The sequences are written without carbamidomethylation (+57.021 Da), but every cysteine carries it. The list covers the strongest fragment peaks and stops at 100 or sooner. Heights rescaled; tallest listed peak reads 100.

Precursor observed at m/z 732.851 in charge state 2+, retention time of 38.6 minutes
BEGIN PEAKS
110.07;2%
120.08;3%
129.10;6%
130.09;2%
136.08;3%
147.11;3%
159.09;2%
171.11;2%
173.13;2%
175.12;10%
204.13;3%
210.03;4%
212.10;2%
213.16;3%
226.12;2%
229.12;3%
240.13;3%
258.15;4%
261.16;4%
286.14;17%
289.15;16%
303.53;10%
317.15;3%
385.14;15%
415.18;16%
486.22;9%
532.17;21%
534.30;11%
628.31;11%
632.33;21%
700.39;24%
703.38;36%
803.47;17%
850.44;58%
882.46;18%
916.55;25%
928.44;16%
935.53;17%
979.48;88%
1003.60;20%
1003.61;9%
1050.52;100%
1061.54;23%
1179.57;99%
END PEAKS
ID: (+27.99)-SAVEAEFAEAEKR, probability 0.85; else another sequence or form, probability 0.15
Chemical formula: C62H97N17O24; Calculated mass: 1463.6892 Da; Bonds covered: 7 of 12; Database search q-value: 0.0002; Protein's organism: Chlamydomonas reinhardtii
Peaks accounted for: y1 = 175.12 | y5 = 632.33 | y6 = 703.38 | y7 = 850.44 | y8 = 979.48 | y9 = 1050.52 | y10 = 1179.57 | b3 = 286.14 | b4 = 415.18 | b5 = 486.22 | a3 = 258.15 | int. AV = 171.11 | int. VE = 229.12 | imm F = 120.08

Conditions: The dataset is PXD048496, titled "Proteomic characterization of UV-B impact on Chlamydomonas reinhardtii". The sample analysed here came from Chlamydomonas reinhardtii. Experimental condition: material: cells, membrane-enriched pellet; treatment: control (UV-B blocked); time: 16 h; medium: High Salt Medium. The proteins had been digested by trypsin. Data were collected on Q Exactive HF.